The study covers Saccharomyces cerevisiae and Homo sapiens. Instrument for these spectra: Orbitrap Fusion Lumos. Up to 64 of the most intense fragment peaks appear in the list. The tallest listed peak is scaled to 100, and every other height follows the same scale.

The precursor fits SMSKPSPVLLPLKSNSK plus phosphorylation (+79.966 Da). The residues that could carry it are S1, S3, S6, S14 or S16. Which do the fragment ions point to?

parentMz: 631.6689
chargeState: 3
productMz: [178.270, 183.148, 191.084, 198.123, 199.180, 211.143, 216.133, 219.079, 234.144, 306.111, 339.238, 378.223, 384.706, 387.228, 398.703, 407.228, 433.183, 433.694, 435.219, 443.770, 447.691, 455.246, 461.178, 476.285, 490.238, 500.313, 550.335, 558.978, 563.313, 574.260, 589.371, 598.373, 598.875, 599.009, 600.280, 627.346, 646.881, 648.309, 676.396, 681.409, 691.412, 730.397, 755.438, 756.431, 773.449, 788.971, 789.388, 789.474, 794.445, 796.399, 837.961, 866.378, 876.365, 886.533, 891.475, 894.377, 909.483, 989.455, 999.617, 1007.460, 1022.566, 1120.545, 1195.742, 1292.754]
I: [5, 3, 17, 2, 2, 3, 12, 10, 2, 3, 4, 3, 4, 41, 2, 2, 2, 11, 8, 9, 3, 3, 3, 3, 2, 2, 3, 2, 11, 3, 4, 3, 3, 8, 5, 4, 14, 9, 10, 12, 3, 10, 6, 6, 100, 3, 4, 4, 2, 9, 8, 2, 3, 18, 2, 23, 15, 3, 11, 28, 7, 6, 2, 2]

On the basis of y13++ at 730.397 and y14++ at 794.445, the site that fits is S6, not S3. Ion(s) b2 at 219.079, y13++ at 730.397 and y15++ at 837.961: match for S6, no match for S1. Checked against y7++ at 387.228, y7 at 773.449 and b9 at 1007.460: S6 fits, no fit for S14. The site turns out to be S6: SMSKPS(+79.97)PVLLPLKSNSK.

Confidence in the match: 99%
Assignments:
- int. LP-CO, 183.148
- a2, 191.084
- int. LP, 211.143
- y2-H2O, 216.133
- b2, 219.079
- y2, 234.144
- b3, 306.111
- int. PLK, 339.238
- y7-H2O++, 378.223
- y7++, 387.228
- b8-H3PO4++, 398.703
- y4, 435.219
- y8++, 443.770
- b8++, 447.691
- b9-H3PO4++, 455.246
- int. PS(+79.97)PV, 461.178
- y9++, 500.313
- y15+++, 558.978
- y5, 563.313
- int. PS(+79.97)PVL, 574.260
- y11-H2O++, 589.371
- y11++, 598.373
- y11++ M+1, 598.875
- precursor-H3PO4+++, 599.009
- b6-H3PO4, 600.280
- int. PLKSNS, 627.346
- y6, 676.396
- y13-H3PO4++, 681.409
- y13++, 730.397
- y7-H2O, 755.438
- y7-H2O M+1, 756.431
- y7, 773.449
- y15-H3PO4++, 788.971
- y15-H3PO4++ M+1, 789.474
- y14++, 794.445
- b8-H3PO4, 796.399
- y15++, 837.961
- a8, 866.378
- b8-H2O, 876.365
- y8, 886.533
- b8, 894.377
- b9-H3PO4, 909.483
- b9-H2O, 989.455
- y9, 999.617
- b9, 1007.460
- b10-H3PO4, 1022.566
- b10, 1120.545
- y11, 1195.742